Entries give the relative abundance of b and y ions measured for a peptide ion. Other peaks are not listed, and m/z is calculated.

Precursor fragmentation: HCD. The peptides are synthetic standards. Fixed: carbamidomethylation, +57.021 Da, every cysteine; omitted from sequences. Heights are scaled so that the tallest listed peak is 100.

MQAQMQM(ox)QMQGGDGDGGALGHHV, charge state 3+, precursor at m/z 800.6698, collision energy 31
255.145   18 y2; 260.106   100 b2; 317.177   7 y6²⁺; 331.143   47 b3; 345.688   26 y7²⁺; 374.198   16 y8²⁺;
392.204   7 y3; 449.226   30 y4; 459.202   26 b4; 460.223   21 y10²⁺; 517.736   2 y11²⁺; 562.310   16 y5;
574.758   18 y13²⁺; 590.242   12 b5; 633.347   10 y6; 638.787   6 y14²⁺; 690.368   20 y7; 747.390   38 y8;
841.854   10 y17²⁺; 862.417   6 y9; 905.883   11 y18²⁺; 919.438   36 y10; 971.404   19 y19²⁺; 993.395   9 b8;
1034.465   20 y11; 1070.952   13 y21²⁺; 1091.486   20 y12; 1124.436   1 b9; 1148.508   60 y13; 1252.494   2 b10;
1276.567   12 y14; 1309.516   3 b11; 1407.607   17 y15; 1682.701   5 y17; 1941.800   1 y19

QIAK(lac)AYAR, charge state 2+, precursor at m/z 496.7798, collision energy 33
175.119   83 y1; 240.632   3 y4²⁺; 242.150   1 b2; 246.156   10 y2; 313.187   4 b3; 340.690   8 y5²⁺;
376.208   6 y6²⁺; 409.219   28 y3; 480.257   100 y4; 680.373   36 y5; 751.410   98 y6; 864.494   2 y7

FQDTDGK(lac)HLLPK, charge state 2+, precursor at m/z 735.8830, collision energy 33
147.113   24 y1; 244.166   100 y2; 276.134   29 b2; 357.250   14 y3; 391.161   13 b3; 404.258   6 y6²⁺;
432.769   5 y7²⁺; 470.334   7 y4; 492.209   12 b4; 598.320   4 y10²⁺; 607.393   13 y5; 864.530   14 y7;
979.557   10 y8; 1001.432   13 b8; 1080.605   10 y9; 1114.516   19 b9; 1195.632   49 y10; 1227.600   27 b10

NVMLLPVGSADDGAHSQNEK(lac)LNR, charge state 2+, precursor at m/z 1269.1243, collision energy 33
175.119   9 y1; 214.119   72 b2; 289.162   8 y2; 345.159   100 b3; 458.243   53 b4; 571.327   9 b5;
602.362   12 y4; 845.448   7 y6; 983.964   36 y18²⁺; 1060.538   20 y8; 1197.597   18 y9; 1325.656   42 y11;
1440.683   9 y12; 1770.800   9 y16; 1966.921   28 y18

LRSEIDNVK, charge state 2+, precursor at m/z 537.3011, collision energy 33
147.113   42 y1; 246.181   13 y2; 270.192   4 b2; 357.224   1 b3; 357.693   5 b6²⁺; 360.224   16 y3;
414.714   6 b7²⁺; 464.248   3 b8²⁺; 475.251   3 y4; 480.759   1 y8²⁺; 486.267   12 b4; 588.335   3 y5;
599.351   12 b5; 714.378   67 b6; 717.378   1 y6; 804.410   9 y7; 828.421   100 b7; 927.489   31 b8

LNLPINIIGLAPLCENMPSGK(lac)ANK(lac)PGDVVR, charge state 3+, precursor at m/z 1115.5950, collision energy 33
175.119   14 y1; 228.134   18 b2; 274.187   7 y2; 341.218   7 b3; 373.256   21 y3; 421.740   2 y7²⁺;
438.271   27 b4; 488.283   2 y4; 545.304   4 y5; 551.355   14 b5; 642.357   100 y6; 665.398   8 b6;
734.891   13 y13²⁺; 778.482   14 b7; 800.412   2 y14²⁺; 842.473   15 y7; 891.566   6 b8; 948.588   6 b9;
956.516   23 y8; 1027.553   35 y9; 1061.672   7 b10; 1132.709   8 b11; 1227.669   4 y10; 1284.691   11 y11;
1371.723   9 y12; 1468.775   86 y13; 1599.816   6 y14; 1713.859   3 y15